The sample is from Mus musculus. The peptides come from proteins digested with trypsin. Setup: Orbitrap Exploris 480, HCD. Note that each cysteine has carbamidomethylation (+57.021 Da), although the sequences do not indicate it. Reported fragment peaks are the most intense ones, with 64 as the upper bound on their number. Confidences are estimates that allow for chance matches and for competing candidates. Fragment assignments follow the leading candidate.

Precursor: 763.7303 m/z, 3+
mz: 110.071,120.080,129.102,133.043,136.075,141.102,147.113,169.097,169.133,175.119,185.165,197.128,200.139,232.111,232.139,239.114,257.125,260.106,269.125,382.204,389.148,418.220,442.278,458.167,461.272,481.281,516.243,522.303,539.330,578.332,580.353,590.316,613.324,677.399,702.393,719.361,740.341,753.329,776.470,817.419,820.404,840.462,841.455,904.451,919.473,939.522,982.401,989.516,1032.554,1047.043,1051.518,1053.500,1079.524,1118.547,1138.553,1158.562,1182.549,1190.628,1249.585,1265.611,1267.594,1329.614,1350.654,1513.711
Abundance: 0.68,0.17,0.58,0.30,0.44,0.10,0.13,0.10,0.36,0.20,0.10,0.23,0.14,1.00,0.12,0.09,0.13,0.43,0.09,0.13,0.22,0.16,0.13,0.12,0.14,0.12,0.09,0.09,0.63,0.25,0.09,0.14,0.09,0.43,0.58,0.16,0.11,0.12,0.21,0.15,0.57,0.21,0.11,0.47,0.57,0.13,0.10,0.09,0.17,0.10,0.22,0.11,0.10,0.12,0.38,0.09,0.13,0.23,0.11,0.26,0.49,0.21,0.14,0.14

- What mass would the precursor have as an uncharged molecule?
  2288.169 Da, the result of (m/z minus 1.00728) times 3.

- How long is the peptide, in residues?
  A total of 21 residues.

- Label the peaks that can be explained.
  y1-H2O+ (129.102); y8+ (919.473); y7+ (820.404); y16-NH3++ (904.451); imm. Y (136.075); b7+ (677.399); b11-H2O+ (1138.553); a2+ (169.133); imm. C(cam) (133.043); b6+ (578.332); b2+ (197.128); y11+ (1190.628); b8+ (776.470); y9+ (1032.554); y6+ (719.361); y13+ (1513.711); y12+ (1350.654); y4+ (461.272); y5+ (590.316); y1+ (147.113); b9+ (939.522); int PNGLV (481.281); y19++ (1047.043); int PNG (269.125); y18-H2O++ (989.516)

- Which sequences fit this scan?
  #1 VPPNGLVVYCGTIVTEEGKEK: 99%

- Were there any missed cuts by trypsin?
  The peptide has 1, after K19.

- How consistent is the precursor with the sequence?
  m/z calculated: 763.7314. Resulting error: -1.4 ppm.

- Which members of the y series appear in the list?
  y1, y4, y5, y6, y7, y8, y9, y11, y12, y13 and y19.

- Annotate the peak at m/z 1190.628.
  The peak at m/z 1190.628 belongs to y11+, i.e. the last 11 residues (GTIVTEEGKEK), charge 1+.